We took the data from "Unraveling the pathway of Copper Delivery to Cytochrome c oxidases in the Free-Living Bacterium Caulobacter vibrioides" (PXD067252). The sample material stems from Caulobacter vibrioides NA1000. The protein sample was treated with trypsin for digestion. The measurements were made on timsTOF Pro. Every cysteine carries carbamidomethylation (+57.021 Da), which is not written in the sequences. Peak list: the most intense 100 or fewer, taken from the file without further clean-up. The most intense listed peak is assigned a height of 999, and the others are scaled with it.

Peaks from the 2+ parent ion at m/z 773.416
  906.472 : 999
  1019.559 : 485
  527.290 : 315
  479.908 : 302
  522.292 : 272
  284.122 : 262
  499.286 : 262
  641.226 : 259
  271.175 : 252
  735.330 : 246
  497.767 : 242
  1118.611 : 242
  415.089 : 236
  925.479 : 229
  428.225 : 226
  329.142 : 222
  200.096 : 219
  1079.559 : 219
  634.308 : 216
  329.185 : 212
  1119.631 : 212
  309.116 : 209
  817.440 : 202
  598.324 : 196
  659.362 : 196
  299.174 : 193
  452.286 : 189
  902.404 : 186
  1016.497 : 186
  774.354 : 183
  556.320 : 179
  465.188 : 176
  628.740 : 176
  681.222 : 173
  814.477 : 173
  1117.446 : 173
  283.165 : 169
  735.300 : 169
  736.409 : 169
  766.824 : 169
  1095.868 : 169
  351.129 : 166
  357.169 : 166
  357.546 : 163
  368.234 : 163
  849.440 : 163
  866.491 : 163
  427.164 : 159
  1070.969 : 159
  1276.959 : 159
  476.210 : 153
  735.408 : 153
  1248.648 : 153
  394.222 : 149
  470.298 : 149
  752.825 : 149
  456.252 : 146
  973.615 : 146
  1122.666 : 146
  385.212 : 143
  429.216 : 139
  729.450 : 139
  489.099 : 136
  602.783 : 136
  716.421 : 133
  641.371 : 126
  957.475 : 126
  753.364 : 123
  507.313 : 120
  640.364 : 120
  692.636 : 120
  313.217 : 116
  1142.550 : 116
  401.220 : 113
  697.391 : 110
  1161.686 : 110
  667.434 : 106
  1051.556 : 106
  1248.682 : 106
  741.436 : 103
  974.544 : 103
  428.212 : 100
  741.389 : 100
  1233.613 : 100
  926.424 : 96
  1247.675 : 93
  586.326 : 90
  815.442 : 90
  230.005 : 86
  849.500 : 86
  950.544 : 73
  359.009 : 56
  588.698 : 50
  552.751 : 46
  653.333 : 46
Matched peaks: y7 = 849.440, y8 +G = 906.472, y9 +L = 1019.559, y10 +V = 1118.611, y11 +E = 1247.675, b4 = 299.174, b5 +E = 428.212, b6 +V = 527.290, b7 +L = 640.364, b8 +G = 697.391, y6-H2O = 716.421, a4 = 271.175, a6 = 499.286, y11 isotope = 1248.682
Proposed peptides: {"AAGVEVLGDVELFAR": "90%"}
Mods: none
Chemical formula: C69H112N18O22
Calculated monoisotopic mass: 1544.8199 Da
Share of listed intensity explained: 22%
Backbone bonds with an ion: 5 of 14
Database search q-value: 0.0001
From protein: UDP-N-acetylmuramoylalanine--D-glutamate ligase (murD, B8H096)
Protein positions: 91-105
Species: Caulobacter vibrioides
Precursor neutral mass: 1544.817 Da